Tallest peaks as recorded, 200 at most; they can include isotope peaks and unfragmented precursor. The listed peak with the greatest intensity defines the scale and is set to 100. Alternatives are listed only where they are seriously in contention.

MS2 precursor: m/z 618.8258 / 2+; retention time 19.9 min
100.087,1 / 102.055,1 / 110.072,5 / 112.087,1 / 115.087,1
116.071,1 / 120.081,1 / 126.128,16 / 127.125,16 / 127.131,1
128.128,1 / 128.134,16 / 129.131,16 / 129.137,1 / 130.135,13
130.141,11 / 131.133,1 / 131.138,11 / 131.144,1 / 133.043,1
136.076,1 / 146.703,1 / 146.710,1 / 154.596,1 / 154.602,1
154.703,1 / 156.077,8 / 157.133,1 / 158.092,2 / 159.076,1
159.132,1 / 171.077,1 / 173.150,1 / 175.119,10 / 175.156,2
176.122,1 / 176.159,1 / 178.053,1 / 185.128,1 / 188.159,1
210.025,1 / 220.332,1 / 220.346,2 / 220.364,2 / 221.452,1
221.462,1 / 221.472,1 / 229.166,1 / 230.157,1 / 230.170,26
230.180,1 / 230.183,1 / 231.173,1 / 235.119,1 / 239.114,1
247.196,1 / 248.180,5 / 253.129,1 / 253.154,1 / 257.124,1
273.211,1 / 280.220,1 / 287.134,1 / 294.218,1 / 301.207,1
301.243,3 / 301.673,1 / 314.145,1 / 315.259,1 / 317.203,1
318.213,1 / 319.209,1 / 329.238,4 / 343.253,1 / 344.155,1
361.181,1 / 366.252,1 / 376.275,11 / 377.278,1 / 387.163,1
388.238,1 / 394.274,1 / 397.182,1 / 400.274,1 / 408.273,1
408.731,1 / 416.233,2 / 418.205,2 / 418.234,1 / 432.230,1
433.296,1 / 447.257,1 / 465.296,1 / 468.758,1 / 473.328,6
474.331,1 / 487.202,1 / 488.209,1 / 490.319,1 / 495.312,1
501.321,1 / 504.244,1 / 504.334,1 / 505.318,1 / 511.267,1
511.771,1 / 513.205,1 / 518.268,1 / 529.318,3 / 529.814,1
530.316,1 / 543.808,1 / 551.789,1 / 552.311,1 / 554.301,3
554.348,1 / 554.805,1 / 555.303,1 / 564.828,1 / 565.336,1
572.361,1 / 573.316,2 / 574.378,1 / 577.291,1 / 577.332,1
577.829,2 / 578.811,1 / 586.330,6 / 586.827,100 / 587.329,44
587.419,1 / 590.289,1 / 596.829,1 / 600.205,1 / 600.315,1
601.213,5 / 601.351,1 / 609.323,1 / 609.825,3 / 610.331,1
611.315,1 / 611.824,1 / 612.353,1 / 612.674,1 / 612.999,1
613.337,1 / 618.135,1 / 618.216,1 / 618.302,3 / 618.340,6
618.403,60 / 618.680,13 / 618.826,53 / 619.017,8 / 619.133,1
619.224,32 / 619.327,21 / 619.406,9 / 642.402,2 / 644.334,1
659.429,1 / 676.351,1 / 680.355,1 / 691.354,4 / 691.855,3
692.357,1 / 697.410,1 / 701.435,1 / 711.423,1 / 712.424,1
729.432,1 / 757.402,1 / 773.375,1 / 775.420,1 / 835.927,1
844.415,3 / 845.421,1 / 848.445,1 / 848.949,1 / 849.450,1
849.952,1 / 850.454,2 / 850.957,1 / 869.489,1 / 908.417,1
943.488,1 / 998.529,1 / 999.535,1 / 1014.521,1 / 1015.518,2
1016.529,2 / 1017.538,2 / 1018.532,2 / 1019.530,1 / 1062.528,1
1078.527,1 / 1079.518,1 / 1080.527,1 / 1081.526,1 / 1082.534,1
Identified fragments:
mz,ion
175.119,y1
361.181,y3
908.417,y8
329.238,b1
400.274,b2
529.318,b3
642.402,b4
729.432,b5
1062.528,b8
158.092,y1-NH3
287.134,y2-NH3
344.155,y3-NH3
644.334,y6-CH4SO
773.375,y7-CH4SO
844.415,y8-CH4SO
711.423,b5-H2O
869.489,b7-CH4SO
998.529,b8-CH4SO
301.243,a1
501.321,a3
701.435,a5
586.827,precursor-CH4SO^2
609.825,precursor-H2O^2
618.826,precursor^2
102.055,Imm-E
112.087,Imm-R-NH3
230.170,whole tag
126.128,reporter
127.125,reporter
127.131,reporter
128.128,reporter
128.134,reporter
129.131,reporter
129.137,reporter
130.135,reporter
130.141,reporter
131.133,reporter
131.138,reporter
131.144,reporter
176.122,y1 iso1
231.173,whole tag iso1
530.316,b3 iso1
587.329,precursor-CH4SO^2 iso1
610.331,precursor-H2O^2 iso1
712.424,b5-H2O iso1
845.421,y8-CH4SO iso1
999.535,b8-CH4SO iso1
Suggested sequence: (tmt)-VAELSM(ox)GER
Posterior probability: 0.90
Molecular formula: C48[13C]4H90N13[15N]O18S
Monoisotopic mass: 1235.6383 Da
Error: -1.0 ppm

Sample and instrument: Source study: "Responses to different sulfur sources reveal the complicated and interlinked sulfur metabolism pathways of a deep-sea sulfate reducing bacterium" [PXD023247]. The sample material stems from Oceanidesulfovibrio marinus. Experimental condition: run type: fraction series; strain: CS1; material: cells. enzyme=trypsin. Data were collected with HCD fragmentation on Q Exactive Plus.